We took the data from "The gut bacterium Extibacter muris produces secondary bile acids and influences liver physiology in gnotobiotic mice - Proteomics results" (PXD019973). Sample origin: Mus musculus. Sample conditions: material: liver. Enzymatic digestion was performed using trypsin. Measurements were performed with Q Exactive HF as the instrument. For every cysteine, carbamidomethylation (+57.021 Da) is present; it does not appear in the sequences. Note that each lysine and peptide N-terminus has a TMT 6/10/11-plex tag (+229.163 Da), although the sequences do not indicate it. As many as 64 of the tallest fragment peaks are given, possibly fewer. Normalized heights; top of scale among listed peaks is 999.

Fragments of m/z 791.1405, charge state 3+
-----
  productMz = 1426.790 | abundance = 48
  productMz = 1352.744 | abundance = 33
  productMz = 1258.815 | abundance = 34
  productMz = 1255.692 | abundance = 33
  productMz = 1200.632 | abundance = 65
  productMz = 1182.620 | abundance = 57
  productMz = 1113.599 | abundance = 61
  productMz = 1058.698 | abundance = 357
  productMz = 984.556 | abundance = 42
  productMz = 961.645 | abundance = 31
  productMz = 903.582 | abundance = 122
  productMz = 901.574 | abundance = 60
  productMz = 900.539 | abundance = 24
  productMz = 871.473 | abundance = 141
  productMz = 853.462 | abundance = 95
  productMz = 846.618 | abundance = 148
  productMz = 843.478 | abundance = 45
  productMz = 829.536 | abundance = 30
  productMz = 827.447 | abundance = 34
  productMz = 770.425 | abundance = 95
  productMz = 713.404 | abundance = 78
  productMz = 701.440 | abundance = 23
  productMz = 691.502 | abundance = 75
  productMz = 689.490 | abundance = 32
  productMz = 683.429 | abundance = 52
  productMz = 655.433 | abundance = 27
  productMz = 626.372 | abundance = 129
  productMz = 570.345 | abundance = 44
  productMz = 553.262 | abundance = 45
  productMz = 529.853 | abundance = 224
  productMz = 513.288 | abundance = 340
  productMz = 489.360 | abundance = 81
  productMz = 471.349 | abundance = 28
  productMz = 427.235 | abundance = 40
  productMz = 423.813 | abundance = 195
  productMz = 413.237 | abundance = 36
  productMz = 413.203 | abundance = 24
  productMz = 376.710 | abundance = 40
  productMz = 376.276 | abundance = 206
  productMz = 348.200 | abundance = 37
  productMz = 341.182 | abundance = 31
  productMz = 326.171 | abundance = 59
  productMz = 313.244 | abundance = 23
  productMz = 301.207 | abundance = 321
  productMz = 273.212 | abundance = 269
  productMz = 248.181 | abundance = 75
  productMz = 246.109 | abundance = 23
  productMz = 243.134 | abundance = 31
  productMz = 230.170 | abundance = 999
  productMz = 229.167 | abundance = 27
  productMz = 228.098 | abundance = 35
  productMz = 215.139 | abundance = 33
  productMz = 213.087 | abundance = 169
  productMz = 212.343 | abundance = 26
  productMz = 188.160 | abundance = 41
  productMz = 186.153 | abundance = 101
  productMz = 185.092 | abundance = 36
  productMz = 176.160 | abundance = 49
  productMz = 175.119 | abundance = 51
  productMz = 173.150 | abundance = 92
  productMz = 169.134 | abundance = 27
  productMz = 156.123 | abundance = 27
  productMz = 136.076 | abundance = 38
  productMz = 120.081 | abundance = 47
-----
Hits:
  APDLSGTLESIPDKLK - confident, 99%
Explained intensity: 77% | Cleavages seen: 14 of 15 | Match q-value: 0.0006 | Species: Mus musculus | Residues whose order the peaks leave open: P2-D3
Labelled peaks:
ion	m/z
internal PD-CO	185.092
internal PD	213.087
internal TL	215.139
internal SGT-H2O	228.098
whole tag	230.170
internal LE	243.134
internal SGT	246.109
a1	273.212
b1	301.207
internal PDL	326.171
y1	376.276
internal PDLS	413.203
y3 2+	423.813
y2-H2O	471.349
y2	489.360
b3	513.288
y5 2+	529.853
internal PDK	570.345
b4	626.372
internal IPDK	683.429
b5	713.404
b6	770.425
a7	843.478
y3	846.618
b7-H2O	853.462
b7	871.473
y4	961.645
b8	984.556
y5	1058.698
b9	1113.599
b10-H2O	1182.620
b10	1200.632
y7	1258.815